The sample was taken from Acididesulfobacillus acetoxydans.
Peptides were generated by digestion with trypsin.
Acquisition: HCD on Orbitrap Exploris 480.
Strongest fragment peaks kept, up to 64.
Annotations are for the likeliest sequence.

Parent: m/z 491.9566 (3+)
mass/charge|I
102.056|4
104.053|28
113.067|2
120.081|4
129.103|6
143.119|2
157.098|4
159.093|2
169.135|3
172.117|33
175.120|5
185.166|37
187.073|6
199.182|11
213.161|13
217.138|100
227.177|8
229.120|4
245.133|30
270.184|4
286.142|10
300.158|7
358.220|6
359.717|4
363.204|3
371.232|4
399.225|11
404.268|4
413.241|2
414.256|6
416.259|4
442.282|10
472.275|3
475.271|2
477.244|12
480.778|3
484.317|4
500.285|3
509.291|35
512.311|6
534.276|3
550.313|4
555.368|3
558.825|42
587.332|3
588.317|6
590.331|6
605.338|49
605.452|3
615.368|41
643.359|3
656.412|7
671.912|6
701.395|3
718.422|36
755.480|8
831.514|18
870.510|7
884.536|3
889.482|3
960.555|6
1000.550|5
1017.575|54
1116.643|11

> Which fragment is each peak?
y3 +TRK 404.268, y5 +NS 605.338, y6 +I 718.422, y6^2+ 359.717, y7 +L 831.514, y7^2+ 416.259, y8 +E 960.555, y8^2+ 480.778, y9 +G 1017.575, y9^2+ 509.291, y10 +V 1116.643, y10^2+ 558.825, y11^2+ +I 615.368, y12^2+ +I 671.912, b2 +MI 245.133, b3 +I 358.220, b6 +VGE 643.359, y1-18 129.103, y5-18 587.332, y5-17 588.317, y6-17 701.395, y9-17 1000.550, y9-18^2+ 500.285, y10-17^2+ 550.313, a2 217.138, VG internal 157.098, IV-28 internal 185.166, GE internal 187.073, II-28 internal 199.182, IV internal 213.161, II internal 227.177, IVG internal 270.184, VGE internal 286.142, GEL internal 300.158, IVGE internal 399.225, GELI internal 413.241, imm(E) 102.056, imm(M) 104.053

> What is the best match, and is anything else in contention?
- MIIVGELINSTRK | very likely
- MLIVGELINTSRK | long shot
The evidence is split between these peptides.

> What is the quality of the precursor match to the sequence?
From the calculated m/z, 491.9534, an error of +6.4 ppm follows.

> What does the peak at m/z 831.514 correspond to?
m/z 831.514 = y7; the last 7 residues (LINSTRK), charge 1+.